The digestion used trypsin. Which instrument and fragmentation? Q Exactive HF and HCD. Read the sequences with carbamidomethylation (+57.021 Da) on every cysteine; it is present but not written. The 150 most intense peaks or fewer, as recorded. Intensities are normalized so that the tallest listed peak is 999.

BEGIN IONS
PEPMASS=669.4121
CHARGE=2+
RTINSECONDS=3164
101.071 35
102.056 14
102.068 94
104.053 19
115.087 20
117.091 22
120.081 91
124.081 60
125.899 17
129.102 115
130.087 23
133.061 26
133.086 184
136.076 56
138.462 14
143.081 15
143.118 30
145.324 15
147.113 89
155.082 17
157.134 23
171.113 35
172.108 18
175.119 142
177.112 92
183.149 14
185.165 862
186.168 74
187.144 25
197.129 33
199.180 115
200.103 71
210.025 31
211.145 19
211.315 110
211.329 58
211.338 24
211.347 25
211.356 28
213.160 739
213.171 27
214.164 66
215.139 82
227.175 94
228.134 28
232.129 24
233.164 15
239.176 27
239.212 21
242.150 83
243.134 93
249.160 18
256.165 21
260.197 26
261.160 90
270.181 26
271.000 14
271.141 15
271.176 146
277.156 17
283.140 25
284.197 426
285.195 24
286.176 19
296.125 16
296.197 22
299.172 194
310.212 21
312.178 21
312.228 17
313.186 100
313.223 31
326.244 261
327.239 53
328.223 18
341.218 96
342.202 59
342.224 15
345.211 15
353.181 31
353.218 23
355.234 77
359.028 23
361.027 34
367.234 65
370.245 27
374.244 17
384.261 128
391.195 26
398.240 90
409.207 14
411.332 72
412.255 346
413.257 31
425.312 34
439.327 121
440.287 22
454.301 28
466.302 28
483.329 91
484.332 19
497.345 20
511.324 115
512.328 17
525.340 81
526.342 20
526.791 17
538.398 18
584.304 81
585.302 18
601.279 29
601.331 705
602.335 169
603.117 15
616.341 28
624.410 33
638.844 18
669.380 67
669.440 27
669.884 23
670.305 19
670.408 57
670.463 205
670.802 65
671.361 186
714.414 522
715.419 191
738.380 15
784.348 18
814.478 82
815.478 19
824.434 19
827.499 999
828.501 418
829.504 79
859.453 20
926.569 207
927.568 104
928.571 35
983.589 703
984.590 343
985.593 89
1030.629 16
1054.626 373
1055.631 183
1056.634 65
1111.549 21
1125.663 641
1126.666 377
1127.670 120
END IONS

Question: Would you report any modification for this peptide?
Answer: None to report.

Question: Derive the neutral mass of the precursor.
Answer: Taking the proton mass 1.00728 off the m/z and then multiplying by 2 gives 1336.810 Da.

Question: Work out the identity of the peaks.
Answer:
m/z 175.119: y(1) +R
m/z 391.195: y(3) +SE
m/z 601.331: y(5) +PL
m/z 714.414: y(6) +L
m/z 827.499: y(7) +I
m/z 926.569: y(8) +V
m/z 983.589: y(9) +G
m/z 1054.626: y(10) +A
m/z 1125.663: y(11) +A
m/z 213.160: b(2) +LV
m/z 284.197: b(3) +A
m/z 355.234: b(4) +A
m/z 412.255: b(5) +G
m/z 511.324: b(6) +V
m/z 624.410: b(7) +I
m/z 584.304: y(5)-NH3
m/z 185.165: a(2)
m/z 327.239: a(4)
m/z 384.261: a(5)
m/z 483.329: a(6)
m/z 115.087: int AA-CO
m/z 143.081: int AA
m/z 143.118: int VA-CO
m/z 171.113: int VA
m/z 183.149: int LP-CO
m/z 199.180: int IL-CO
m/z 200.103: int AAG
m/z 211.145: int LP
m/z 227.175: int IL
m/z 228.134: int AGV
m/z 242.150: int VAA
m/z 270.181: int GVI
m/z 299.172: int VAAG
m/z 326.244: int VIL
m/z 341.218: int AGVI
m/z 102.056: immonium E
m/z 186.168: a(2) M+1
m/z 214.164: b(2) M+1
m/z 342.224: int AGVI M+1
m/z 413.257: b(5) M+1
m/z 484.332: a(6) M+1
m/z 512.328: b(6) M+1
m/z 585.302: y(5)-NH3 M+1
m/z 602.335: y(5) M+1
m/z 715.419: y(6) M+1
m/z 828.501: y(7) M+1
m/z 829.504: y(7) M+2
m/z 927.568: y(8) M+1
m/z 928.571: y(8) M+2
m/z 984.590: y(9) M+1
m/z 985.593: y(9) M+2
m/z 1055.631: y(10) M+1
m/z 1056.634: y(10) M+2
m/z 1126.666: y(11) M+1
m/z 1127.670: y(11) M+2

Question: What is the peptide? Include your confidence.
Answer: LVAAGVILPLSER
P(correct): 0.99

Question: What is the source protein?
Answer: Diadenylate cyclase (dacA, Q55483), residues 187 to 199.

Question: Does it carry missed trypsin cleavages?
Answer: No, none.

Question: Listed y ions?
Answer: y1, y3, y5, y6, y7, y8, y9, y10 and y11.

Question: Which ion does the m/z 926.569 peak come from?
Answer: Peak at m/z 926.569, assigned y(8): the last 8 residues (VILPLSER), charge 1+.